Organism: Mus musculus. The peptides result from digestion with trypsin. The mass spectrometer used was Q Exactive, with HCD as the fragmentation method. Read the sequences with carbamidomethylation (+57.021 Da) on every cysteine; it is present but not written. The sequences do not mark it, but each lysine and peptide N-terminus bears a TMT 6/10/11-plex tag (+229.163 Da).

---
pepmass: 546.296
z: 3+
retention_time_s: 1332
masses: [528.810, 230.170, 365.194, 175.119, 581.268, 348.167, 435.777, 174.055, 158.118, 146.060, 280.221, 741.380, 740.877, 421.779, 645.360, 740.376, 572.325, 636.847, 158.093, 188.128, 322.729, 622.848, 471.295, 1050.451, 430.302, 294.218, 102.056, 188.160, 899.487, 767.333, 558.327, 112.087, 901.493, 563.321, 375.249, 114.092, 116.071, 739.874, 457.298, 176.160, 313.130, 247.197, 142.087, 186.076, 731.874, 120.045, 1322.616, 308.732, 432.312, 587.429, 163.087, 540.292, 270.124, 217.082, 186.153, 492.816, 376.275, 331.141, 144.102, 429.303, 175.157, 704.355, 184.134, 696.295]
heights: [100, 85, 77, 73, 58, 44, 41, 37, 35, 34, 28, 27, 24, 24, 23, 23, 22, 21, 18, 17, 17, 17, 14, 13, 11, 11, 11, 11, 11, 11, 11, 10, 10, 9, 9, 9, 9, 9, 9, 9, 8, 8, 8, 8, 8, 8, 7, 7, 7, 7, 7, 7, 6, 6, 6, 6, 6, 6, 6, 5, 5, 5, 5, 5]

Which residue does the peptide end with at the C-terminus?
Arginine (R)

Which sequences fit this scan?
KGPEADSEW[Trp->Kynurenin]R
How sure: strong, 90%

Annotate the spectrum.
528.810  b6++
230.170  whole tag
365.194  y2+
175.119  y1+
581.268  y4+
348.167  y2-NH3+
435.777  b4++
572.325  b7++
636.847  b8++
158.093  y1-NH3+
322.729  b2++
471.295  b5++
1050.451  y9+
294.218  b1++
102.056  E immonium
767.333  y6+
112.087  R-NH3 immonium
563.321  b7-H2O++
587.429  b1+
540.292  precursor-H2O+++
217.082  internal SE
696.295  y5+

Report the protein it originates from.
Eukaryotic translation initiation factor 3 subunit A (Eif3a, P23116), residues 901 to 910.

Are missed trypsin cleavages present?
Yes: after K1 (1 in all).